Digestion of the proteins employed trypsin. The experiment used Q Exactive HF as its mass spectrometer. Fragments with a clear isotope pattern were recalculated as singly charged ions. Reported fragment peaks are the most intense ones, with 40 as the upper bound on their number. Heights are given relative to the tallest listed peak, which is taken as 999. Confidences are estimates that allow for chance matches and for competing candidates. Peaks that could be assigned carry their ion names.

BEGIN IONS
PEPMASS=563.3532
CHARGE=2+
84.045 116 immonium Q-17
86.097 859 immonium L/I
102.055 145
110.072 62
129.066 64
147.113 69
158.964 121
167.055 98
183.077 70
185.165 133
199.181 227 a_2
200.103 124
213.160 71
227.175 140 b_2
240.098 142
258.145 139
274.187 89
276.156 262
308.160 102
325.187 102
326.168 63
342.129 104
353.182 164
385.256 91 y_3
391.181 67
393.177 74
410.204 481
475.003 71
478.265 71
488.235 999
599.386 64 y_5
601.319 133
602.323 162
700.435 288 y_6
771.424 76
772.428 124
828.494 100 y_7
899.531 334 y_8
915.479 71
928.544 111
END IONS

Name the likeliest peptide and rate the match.
- ILAQTTLPIR (prob. 99%)

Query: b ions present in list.
b2.